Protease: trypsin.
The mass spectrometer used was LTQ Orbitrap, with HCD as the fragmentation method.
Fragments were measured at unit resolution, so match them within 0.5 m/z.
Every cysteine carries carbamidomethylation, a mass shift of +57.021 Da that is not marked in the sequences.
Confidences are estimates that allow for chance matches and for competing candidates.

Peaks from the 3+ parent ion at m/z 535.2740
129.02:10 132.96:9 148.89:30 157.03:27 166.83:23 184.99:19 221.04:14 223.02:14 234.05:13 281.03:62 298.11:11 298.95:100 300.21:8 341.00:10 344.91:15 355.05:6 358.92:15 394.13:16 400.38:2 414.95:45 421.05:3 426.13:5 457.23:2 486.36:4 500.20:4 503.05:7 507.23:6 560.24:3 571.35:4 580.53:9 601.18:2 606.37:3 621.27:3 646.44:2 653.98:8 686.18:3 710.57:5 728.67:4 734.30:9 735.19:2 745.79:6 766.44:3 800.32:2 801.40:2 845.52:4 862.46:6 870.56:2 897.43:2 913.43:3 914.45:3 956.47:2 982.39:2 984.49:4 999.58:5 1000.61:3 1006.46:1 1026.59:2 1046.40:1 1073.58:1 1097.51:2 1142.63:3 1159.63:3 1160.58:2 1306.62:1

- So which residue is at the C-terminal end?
  The residue is lysine (K).

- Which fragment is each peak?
  * 234.05 = y2 +SK
* 394.13 = y3 +C
* 507.23 = y4 +I
* 621.27 = y5 +N
* 734.30 = y6 +L
* 862.46 = y7 +Q
* 500.20 = y8²⁺ +H
* 580.53 = y9²⁺ +C
* 1306.62 = y10 +F
* 653.98 = y10²⁺
* 710.57 = y11²⁺ +L
* 745.79 = y12²⁺ +A
* 184.99 = b2 +IA
* 298.11 = b3 +L
* 223.02 = b4²⁺ +F
* 1097.51 = b9
* 129.02 = y1-H2O
* 157.03 = a2
* 358.92 = y6-H2O²⁺ or y6-NH3²⁺
* 735.19 = y6 isotope

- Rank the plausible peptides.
  IALFCHQLNICSK 99%

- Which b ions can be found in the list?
  b2, b3, b4 and b9.